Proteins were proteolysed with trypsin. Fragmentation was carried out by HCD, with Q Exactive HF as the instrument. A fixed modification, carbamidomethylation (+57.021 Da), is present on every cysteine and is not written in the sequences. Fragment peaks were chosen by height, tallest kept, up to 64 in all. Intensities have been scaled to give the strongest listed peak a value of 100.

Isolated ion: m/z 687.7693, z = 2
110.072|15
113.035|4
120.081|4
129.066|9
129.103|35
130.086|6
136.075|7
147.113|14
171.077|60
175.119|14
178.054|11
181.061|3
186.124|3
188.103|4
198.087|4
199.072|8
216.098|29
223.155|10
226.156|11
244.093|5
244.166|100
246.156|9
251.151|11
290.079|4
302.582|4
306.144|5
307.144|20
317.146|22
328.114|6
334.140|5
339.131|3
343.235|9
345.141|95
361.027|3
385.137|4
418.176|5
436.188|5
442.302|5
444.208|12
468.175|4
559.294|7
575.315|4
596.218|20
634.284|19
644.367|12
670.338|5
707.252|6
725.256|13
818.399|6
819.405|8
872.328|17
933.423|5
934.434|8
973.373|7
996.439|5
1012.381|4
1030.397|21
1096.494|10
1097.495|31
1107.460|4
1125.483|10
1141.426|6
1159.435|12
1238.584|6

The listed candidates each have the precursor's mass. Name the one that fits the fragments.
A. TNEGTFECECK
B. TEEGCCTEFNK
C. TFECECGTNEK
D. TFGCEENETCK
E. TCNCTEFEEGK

The answer is A. The counts of b and y ions that match are 11 for A, 1 for B, 1 for C, 3 for D and 1 for E.

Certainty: almost certain
Matched peaks:
b3 345.14
y1-H2O 129.10
b2 216.10
a3 317.15
y8 1030.40
y2 307.14
y4 596.22
y6 872.33
y1 147.11
y5 725.26
y9 1159.44
b2-NH3 199.07
y7 973.37
b3-NH3 328.11
y1-NH3 130.09
y9-H2O 1141.43
y5-H2O 707.25
y3-H2O 418.18
internal GTF 306.14
y3 436.19
a2 188.10
y8-H2O 1012.38
b2-H2O 198.09
b4-NH3 385.14
imm. F 120.08